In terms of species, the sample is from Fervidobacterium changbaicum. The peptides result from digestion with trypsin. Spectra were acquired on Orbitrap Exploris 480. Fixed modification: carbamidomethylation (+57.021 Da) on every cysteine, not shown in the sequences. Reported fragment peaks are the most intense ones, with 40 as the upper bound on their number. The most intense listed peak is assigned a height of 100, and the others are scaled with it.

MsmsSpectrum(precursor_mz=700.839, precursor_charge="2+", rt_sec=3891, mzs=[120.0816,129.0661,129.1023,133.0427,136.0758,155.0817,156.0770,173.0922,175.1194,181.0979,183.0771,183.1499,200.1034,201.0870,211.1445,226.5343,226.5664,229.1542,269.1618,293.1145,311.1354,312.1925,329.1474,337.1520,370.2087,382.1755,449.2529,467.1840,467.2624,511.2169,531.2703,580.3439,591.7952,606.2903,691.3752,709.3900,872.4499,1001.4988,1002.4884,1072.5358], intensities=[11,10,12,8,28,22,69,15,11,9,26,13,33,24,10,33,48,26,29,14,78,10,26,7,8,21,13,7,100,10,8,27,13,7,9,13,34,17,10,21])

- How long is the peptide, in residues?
  12 residues long.

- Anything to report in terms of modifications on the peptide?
  Modifications to report: none.

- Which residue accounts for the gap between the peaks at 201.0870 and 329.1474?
  The difference is 128.0604, which corresponds to glutamine (Q), residue mass 128.0586.

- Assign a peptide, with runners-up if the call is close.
  EAQAEYELPTLH (99%)

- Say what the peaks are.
  immonium Y at 136.0758 | y1+ at 156.0770 | a2+ at 173.0922 | b2-H2O+ at 183.0771 | int(LP-CO) at 183.1499 | int(AQ) at 200.1034 | b2+ at 201.0870 | int(LP) at 211.1445 | y2+ at 269.1618 | int(EY) at 293.1145 | b3-H2O+ at 311.1354 | int(LPT) at 312.1925 | b3+ at 329.1474 | y3+ at 370.2087 | b4-H2O+ at 382.1755 | y4-H2O+ at 449.2529 | y4+ at 467.2624 | b5-H2O+ at 511.2169 | y5+ at 580.3439 | y10-H2O++ at 591.7952 | y6-H2O+ at 691.3752 | y6+ at 709.3900 | y7+ at 872.4499 | y8+ at 1001.4988 | y9+ at 1072.5358

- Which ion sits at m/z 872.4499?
  m/z 872.4499 is identified as y7+, representing the last 7 residues (YELPTLH), charge 1+.